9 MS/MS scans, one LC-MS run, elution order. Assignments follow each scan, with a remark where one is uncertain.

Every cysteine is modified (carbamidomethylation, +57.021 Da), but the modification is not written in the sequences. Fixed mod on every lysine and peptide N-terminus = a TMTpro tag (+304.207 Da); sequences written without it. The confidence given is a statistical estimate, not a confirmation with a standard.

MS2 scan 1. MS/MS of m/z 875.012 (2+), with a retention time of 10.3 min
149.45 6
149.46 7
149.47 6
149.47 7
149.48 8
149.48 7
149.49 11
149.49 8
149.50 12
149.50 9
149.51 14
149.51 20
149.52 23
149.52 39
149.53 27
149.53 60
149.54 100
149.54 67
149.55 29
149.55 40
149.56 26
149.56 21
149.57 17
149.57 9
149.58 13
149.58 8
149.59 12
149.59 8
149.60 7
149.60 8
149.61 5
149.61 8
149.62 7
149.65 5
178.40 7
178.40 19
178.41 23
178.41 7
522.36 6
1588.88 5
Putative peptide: QTVESIQHAK (prob. 0.60)
Ions assigned:
mz,ion
522.36,y2

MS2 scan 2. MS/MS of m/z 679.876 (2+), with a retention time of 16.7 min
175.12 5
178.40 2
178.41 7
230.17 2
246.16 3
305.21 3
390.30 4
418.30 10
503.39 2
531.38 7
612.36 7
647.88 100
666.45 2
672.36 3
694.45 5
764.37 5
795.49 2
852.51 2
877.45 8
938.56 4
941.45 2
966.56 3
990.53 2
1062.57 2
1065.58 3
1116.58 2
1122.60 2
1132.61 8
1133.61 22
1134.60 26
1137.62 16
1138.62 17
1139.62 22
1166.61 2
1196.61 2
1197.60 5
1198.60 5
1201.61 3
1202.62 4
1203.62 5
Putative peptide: LIYTGNM[Oxidation]AR (prob. 0.90)
Calculated mass: 1357.7349 Da; Matched intensity: 50%; Bonds covered: 8 of 8; Protein match: Transmembrane protein 70, mitochondrial (TMEM70, Q9BUB7); Position in protein: 94-102; Organism: Homo sapiens; Stretches of unproven order: none
Ions assigned:
mz,ion
175.12,y1
246.16,y2
305.21,cleaved tag
390.30,a1
418.30,b1
503.39,a2
531.38,b2
647.88,precursor-64(2+)
666.45,a3
694.45,b3
764.37,y7-64
795.49,b4
852.51,b5
877.45,y8-64
938.56,a6
941.45,y8
966.56,b6
1166.61,b8-18

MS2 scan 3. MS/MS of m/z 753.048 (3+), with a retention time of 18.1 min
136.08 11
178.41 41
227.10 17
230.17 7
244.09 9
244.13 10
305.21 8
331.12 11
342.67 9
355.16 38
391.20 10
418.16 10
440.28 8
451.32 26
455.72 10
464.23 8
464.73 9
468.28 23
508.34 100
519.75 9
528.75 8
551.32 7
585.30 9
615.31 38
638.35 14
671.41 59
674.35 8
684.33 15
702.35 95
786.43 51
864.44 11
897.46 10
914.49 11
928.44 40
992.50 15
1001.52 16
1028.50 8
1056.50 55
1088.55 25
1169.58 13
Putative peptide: YM[Oxidation]SPEQISSQDYGK (prob. 0.99)
Calculated mass: 2256.1229 Da; Matched intensity: 85%; Bonds covered: 12 of 13; Protein match: Interferon-induced, double-stranded RNA-activated protein kinase (EIF2AK2, P19525); Position in protein: 454-467; Organism: Homo sapiens; Stretches of unproven order: P4-E5
Ions assigned:
mz,ion
136.08,immonium Y
227.10,internal PE
244.09,internal QD
305.21,cleaved tag
331.12,internal SQD
355.16,internal PEQ
418.16,internal SSQD
440.28,a1
451.32,y1
468.28,b1
508.34,y2
551.32,b2-64
615.31,b2
638.35,b3-64
671.41,y3
674.35,a3
684.33,b3-18
702.35,b3
786.43,y4
864.44,b5-64
897.46,y5-17
914.49,y5
928.44,b5
992.50,b6-64
1001.52,y6
1028.50,a6
1056.50,b6
1088.55,y7
1169.58,b7

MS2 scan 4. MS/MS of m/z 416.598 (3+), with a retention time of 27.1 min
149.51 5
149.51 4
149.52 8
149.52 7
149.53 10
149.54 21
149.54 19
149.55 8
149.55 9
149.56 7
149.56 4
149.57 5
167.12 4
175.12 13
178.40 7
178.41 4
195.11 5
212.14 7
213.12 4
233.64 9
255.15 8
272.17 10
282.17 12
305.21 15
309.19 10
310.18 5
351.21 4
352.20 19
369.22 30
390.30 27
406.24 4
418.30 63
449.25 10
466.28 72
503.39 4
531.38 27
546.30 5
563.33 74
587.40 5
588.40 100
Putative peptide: LLGPPPPPR (prob. 0.99)
Calculated mass: 1246.7722 Da; Matched intensity: 77%; Bonds covered: 8 of 8; Protein match: Serine/threonine-protein phosphatase 1 regulatory subunit 10 (PPP1R10, Q96QC0); Position in protein: 666-674; Organism: Homo sapiens; Stretches of unproven order: none
Ions assigned:
mz,ion
167.12,internal PP-28
175.12,y1
195.11,internal PP
233.64,y4(2+)
255.15,y2-17
272.17,y2
282.17,y5(2+)
305.21,cleaved tag
351.21,y3-18
352.20,y3-17
369.22,y3
390.30,a1
418.30,b1
449.25,y4-17
466.28,y4
503.39,a2
531.38,b2
546.30,y5-17
563.33,y5
588.40,b3

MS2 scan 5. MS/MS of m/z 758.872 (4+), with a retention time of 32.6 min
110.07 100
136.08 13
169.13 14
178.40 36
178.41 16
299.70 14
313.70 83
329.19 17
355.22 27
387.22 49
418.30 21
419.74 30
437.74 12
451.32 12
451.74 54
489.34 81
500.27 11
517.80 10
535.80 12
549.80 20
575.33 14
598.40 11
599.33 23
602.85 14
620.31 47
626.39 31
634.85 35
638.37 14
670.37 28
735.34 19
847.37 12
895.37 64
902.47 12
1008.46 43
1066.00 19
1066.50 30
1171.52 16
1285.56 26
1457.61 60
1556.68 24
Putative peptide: LAHM[Oxidation]EPVVAAHVGDNYLCDYQGPR (prob. 0.99)
Calculated mass: 3031.4605 Da; Matched intensity: 82%; Bonds covered: 19 of 23; Protein match: Haloacid dehalogenase-like hydrolase domain-containing protein 3 (HDHD3, Q9BSH5); Position in protein: 179-202; Organism: Homo sapiens; Stretches of unproven order: G13-D14, Y20-Q21, G22-R24
Ions assigned:
mz,ion
110.07,immonium H
136.08,immonium Y
313.70,b3(2+)
329.19,y3
387.22,b4(2+)
418.30,b1
451.74,b5(2+)
489.34,b2
500.27,b6(2+)
549.80,b7(2+)
575.33,internal PVVAAH
598.40,a3
599.33,b8(2+)
620.31,y5
626.39,b3
634.85,b9(2+)
670.37,b10(2+)
735.34,y6
847.37,y14(2+)
895.37,y7
902.47,b5
1008.46,y8
1066.00,y19(2+)
1066.50,y19(2+) iso1
1171.52,y9
1285.56,y10
1457.61,y12
1556.68,y13

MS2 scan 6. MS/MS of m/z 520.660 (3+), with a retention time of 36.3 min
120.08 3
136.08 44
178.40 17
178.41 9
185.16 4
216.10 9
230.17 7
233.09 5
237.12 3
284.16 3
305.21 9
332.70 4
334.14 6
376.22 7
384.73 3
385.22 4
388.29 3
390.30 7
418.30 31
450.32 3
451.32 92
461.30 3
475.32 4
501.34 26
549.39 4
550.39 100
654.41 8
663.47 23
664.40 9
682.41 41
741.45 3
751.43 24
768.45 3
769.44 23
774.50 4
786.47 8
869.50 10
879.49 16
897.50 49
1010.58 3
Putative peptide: ITYSQIVK (prob. 0.99)
Calculated mass: 1558.9580 Da; Matched intensity: 84%; Bonds covered: 6 of 7; Protein match: Rab proteins geranylgeranyltransferase component A 2 (CHML, P26374); Position in protein: 217-224; Organism: Homo sapiens; Stretches of unproven order: T2-Y3
Ions assigned:
mz,ion
136.08,immonium Y
216.10,internal SQ
305.21,cleaved tag
390.30,a1
418.30,b1
451.32,y1
501.34,b2-18
550.39,y2
654.41,a3
663.47,y3
664.40,b3-18
682.41,b3
741.45,a4
751.43,b4-18
769.44,b4
774.50,y4-17
869.50,a5
879.49,b5-18
897.50,b5
1010.58,b6

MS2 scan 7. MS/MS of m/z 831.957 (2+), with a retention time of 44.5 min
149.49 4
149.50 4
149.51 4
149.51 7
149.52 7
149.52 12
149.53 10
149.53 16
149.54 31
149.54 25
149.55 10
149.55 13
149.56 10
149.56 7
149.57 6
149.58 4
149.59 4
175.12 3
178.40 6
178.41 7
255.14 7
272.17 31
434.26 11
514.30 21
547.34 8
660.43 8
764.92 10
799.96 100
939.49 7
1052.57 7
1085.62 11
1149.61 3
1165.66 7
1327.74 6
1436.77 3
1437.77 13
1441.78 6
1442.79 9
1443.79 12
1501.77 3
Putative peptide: EIIGGM[Oxidation]LDIEPR (prob. 0.99)
Calculated mass: 1661.8983 Da; Matched intensity: 49%; Bonds covered: 6 of 11; Protein match: CWF19-like protein 2 (CWF19L2, Q2TBE0); Position in protein: 848-859; Organism: Homo sapiens; Stretches of unproven order: G4-D8, I9-E10
Ions assigned:
mz,ion
175.12,y1
255.14,y2-17
272.17,y2
434.26,b1
514.30,y4
547.34,b2
660.43,b3
799.96,precursor-64(2+)
939.49,y9-64
1052.57,y10-64
1085.62,b8-64
1149.61,b8
1165.66,y11-64
1327.74,b10-64

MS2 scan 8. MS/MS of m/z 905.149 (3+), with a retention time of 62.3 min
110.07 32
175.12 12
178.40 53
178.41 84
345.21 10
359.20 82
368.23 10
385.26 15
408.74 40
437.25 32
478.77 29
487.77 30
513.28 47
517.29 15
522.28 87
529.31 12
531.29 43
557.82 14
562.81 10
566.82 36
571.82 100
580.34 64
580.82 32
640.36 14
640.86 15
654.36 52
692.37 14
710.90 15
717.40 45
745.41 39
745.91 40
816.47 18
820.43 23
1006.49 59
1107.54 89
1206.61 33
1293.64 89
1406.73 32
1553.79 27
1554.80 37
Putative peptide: FQHVGTSVFLSVTGEQYGSPIR (prob. 0.99)
Calculated mass: 2712.4196 Da; Matched intensity: 81%; Bonds covered: 17 of 21; Protein match: Stromal cell-derived factor 2-like protein 1 (SDF2L1, Q9HCN8); Position in protein: 162-183; Organism: Homo sapiens; Stretches of unproven order: F1-Q2, G14-E15, G18-S19, P20-I21
Ions assigned:
mz,ion
110.07,immonium H
175.12,y1
359.20,b3(2+)
368.23,y3-17
385.26,y3
408.74,b4(2+)
437.25,b5(2+)
478.77,b6-18(2+)
487.77,b6(2+)
522.28,b7-18(2+)
529.31,y5
531.29,b7(2+)
571.82,b8-18(2+)
580.34,b2
580.82,b8(2+)
654.36,b9(2+)
692.37,y6
710.90,b10(2+)
717.40,b3
745.41,b11-18(2+)
745.91,b11-18(2+) iso1
816.47,b4
820.43,y7
1006.49,y9
1107.54,y10
1206.61,y11
1293.64,y12
1406.73,y13
1553.79,y14
1554.80,y14 iso1

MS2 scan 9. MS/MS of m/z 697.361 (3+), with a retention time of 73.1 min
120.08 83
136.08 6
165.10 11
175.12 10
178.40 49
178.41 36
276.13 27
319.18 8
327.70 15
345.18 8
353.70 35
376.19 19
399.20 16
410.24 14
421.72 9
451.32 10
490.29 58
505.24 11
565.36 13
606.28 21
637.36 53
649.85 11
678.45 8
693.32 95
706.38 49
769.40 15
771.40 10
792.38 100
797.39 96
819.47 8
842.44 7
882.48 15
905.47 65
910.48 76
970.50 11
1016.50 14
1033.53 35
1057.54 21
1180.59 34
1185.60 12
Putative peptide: GQFCIFQLVSTESNR (prob. 0.99)
Calculated mass: 2089.0587 Da; Matched intensity: 72%; Bonds covered: 12 of 14; Protein match: Nuclear pore complex protein Nup160 (NUP160, Q12769); Position in protein: 366-380; Organism: Homo sapiens; Stretches of unproven order: G1-Q2, S13-N14
Ions assigned:
mz,ion
120.08,immonium F
175.12,y1
276.13,internal QF
376.19,y3
490.29,b2
505.24,y4
606.28,y5
637.36,b3
693.32,y6
769.40,a4
792.38,y7
797.39,b4
882.48,a5
905.47,y8
910.48,b5
1016.50,y9-17
1033.53,y9
1057.54,b6
1180.59,y10
1185.60,b7

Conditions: The specimen is from Homo sapiens. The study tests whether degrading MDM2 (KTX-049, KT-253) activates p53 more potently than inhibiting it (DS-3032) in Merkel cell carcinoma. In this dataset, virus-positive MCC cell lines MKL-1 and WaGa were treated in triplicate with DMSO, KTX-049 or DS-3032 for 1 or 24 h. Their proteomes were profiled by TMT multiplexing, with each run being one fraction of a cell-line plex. Proteolysis was carried out with trypsin. Instrument = Orbitrap Fusion Lumos; fragmentation = HCD.